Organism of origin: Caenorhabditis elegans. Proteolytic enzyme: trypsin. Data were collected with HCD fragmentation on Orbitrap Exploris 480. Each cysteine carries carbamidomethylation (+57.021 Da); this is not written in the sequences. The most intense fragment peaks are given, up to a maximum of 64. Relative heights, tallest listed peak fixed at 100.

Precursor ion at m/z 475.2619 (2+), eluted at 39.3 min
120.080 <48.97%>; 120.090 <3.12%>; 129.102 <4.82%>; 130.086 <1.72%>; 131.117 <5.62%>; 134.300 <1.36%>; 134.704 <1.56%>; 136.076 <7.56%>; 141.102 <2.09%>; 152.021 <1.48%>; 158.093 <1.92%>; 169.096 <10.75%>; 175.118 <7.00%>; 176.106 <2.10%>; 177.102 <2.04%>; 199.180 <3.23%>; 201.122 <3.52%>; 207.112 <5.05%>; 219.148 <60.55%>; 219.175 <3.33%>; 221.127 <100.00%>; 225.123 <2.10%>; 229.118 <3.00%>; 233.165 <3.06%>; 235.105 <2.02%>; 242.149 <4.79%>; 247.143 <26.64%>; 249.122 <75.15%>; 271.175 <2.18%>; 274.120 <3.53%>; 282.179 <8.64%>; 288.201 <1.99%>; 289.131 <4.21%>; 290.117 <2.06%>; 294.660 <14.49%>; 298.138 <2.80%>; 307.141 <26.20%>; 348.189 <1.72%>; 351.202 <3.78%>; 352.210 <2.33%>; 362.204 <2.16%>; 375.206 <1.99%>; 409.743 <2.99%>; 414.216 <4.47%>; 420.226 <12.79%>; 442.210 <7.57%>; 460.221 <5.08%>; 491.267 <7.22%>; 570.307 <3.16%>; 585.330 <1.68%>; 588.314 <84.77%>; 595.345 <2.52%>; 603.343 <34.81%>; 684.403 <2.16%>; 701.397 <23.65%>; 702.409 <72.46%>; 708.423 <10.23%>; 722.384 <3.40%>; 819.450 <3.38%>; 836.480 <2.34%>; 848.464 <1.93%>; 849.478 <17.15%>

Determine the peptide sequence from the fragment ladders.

Precursor m/z = 475.2619, charge = 2+, neutral mass = 948.509 Da.

y series from the C-terminal end, starting value H2O + H+ (19.018):
y2 307.141: +288.123 = maybe C(+57.02) + K; order not shown
y3 420.226: +113.085 = L/I
y4 491.267: +71.041 = A
y5 588.314: +97.047 = P
y6 701.397: +113.083 = L/I
y7 848.464: +147.067 = F
Difference between MH+ and the last y ion: 101.05 = T

b-ion ladder, read starting at the N-terminus, from a single proton (1.007):
b2 249.122: +248.115 = maybe F + T; order not shown
b3 362.204: +113.082 = L/I

Together the steps give TFLPAL[288.123 Da], with each open stretch written as its mass. Each L may be isoleucine.

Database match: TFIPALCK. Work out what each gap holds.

288.123 = C(cam)K (calculated 288.126)
Peptide mass: 948.510 Da (calculated).

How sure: 0.99
Peak labels: 120.080 imm(F); 129.102 y1-H2O; 130.086 y1-NH3; 141.102 int(PA-CO); 169.096 int(PA); 221.127 a2; 249.122 b2; 274.120 int(LC); 282.179 int(IPA); 289.131 y2-H2O; 290.117 y2-NH3; 294.660 y5^2; 307.141 y2; 351.202 y6^2; 362.204 b3; 420.226 y3; 442.210 int(PALC); 491.267 y4; 588.314 y5; 701.397 y6; 848.464 y7